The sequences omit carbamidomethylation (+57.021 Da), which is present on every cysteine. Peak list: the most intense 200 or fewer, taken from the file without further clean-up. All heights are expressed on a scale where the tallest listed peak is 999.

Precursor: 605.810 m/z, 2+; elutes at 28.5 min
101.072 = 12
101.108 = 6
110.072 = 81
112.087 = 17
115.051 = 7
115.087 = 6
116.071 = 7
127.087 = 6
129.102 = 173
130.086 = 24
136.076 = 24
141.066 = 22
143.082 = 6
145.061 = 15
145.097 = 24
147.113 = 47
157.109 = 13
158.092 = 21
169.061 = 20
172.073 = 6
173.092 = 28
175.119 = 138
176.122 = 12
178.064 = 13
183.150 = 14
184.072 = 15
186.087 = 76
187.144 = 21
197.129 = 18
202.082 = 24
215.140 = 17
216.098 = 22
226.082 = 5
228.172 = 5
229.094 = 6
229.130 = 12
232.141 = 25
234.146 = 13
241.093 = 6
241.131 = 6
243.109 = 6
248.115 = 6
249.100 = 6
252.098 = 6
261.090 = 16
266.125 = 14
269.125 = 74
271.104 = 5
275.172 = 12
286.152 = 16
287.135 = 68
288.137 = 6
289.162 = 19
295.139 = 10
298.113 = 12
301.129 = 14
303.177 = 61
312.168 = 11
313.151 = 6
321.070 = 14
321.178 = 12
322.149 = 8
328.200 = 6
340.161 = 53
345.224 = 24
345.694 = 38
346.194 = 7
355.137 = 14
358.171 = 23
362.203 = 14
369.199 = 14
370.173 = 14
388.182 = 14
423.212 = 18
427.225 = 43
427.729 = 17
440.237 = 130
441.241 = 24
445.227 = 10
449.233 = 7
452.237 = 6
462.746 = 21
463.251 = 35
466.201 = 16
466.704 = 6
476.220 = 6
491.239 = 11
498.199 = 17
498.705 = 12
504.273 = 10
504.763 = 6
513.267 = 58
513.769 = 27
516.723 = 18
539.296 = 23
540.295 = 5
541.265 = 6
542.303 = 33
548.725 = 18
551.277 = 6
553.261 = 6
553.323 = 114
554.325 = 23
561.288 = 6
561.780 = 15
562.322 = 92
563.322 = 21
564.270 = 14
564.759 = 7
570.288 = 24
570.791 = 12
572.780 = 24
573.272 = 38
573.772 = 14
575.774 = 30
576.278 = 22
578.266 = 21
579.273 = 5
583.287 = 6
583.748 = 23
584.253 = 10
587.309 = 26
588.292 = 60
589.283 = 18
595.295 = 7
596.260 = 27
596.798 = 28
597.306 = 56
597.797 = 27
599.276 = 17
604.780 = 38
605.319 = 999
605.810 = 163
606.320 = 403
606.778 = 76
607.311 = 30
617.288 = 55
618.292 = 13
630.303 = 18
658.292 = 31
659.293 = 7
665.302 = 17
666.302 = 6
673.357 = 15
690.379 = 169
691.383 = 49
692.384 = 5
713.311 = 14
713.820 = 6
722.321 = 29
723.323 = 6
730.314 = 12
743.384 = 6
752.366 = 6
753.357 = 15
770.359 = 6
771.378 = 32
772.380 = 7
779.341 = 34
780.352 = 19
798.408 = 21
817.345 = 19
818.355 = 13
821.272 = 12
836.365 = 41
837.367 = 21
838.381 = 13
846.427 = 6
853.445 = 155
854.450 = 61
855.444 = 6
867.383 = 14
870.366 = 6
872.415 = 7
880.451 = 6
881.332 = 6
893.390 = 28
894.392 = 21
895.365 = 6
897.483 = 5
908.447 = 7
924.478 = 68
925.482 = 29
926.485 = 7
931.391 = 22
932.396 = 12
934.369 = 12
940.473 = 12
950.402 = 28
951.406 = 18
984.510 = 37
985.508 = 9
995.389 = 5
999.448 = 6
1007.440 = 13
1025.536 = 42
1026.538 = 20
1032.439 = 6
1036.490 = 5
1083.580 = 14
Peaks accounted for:
- y(5), 690.379
- prec++, 605.810
- y(6), 853.445
- y(1), 175.119
- y(3), 440.237
- y(4), 553.323
- imm. H, 110.072
- b(2), 186.087
- b(3)-H2O, 269.125
- b(3), 287.135
- y(7), 924.478
- y(2), 303.177
- y(6) 13C, 854.450
- y(8)++, 513.267
- b(4)-H2O, 340.161
- y(5) 13C, 691.383
- y(6)++, 427.225
- y(8), 1025.536
- y(5)++, 345.694
- b(7), 771.378
- b(6), 658.292
- y(7) 13C, 925.482
- TA internal, 173.092
- prec-H2O++, 596.798
- y(8)++ 13C, 513.769
- TA-CO internal, 145.097
- imm. Y, 136.076
- y(3) 13C, 441.241
- y(9)++, 570.288
- b(4), 358.171
- y(4) 13C, 554.325
- NT internal, 216.098
- a(2), 158.092
- y(7)++, 462.746
- y(8) 13C, 1026.538
- b(2)-NH3, 169.061
- y(3)-NH3, 423.212
- a(6), 630.303
- y(6)++ 13C, 427.729
- imm. R-NH3, 112.087
- y(2)-NH3, 286.152
- y(9)-NH3++, 561.780
- y(5)-NH3, 673.357
- HQ internal, 266.125
- YH internal, 301.129
- y(1)-H2O, 157.109
- imm. Q, 101.072
- y(9)++ 13C, 570.791
- y(1) 13C, 176.122
- b(7) 13C, 772.380
- y(5)++ 13C, 346.194
- b(6) 13C, 659.293
- y(7) 13C2, 926.485
- y(9)-H2O++, 561.288
- a(7), 743.384
- b(3) 13C, 288.137
- b(9), 1036.490
- y(5) 13C2, 692.384
Assignment: ANTAYHLHQR
Assignment confidence: secure
Modifications: none | Elemental formula: C52H79N19O15 | Calculated monoisotopic mass: 1209.6003 Da | Explained intensity: 38% | Organism: Homo sapiens | Measured neutral mass: 1209.605 Da

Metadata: Sample source (organism): Homo sapiens. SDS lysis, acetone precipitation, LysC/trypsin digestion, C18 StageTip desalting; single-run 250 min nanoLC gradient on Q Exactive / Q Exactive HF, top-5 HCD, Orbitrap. The sample: material: cell line; strain: SNU119. Digestion protease: trypsin. Fragmented using HCD.